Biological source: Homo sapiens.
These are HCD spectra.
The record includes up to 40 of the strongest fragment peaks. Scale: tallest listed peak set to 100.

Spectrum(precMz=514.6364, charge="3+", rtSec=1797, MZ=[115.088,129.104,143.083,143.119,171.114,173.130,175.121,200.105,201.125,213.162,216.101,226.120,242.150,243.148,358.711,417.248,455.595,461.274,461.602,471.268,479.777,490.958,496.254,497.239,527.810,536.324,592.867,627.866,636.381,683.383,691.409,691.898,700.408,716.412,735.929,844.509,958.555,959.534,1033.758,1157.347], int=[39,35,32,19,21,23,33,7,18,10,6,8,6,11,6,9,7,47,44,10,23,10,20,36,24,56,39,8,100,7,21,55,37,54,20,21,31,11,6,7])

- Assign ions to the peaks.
  636.381 is y11(2+), 536.324 is y9(2+), 691.898 is y12-NH3(2+), 461.274 is b9-H2O(2+), 592.867 is y10(2+), 115.088 is a2, 700.408 is y12(2+), 143.083 is b2, 958.555 is y8, 527.810 is y9-NH3(2+), 479.777 is y8(2+), 844.509 is y7, 691.409 is y12-H2O(2+), 735.929 is y13(2+), 471.268 is y8-NH3(2+), 490.958 is y13(3+), 627.866 is y11-NH3(2+), 358.711 is y6(2+)

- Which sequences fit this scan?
  AAQSLLNKLIRSN(deam)L (fairly confident)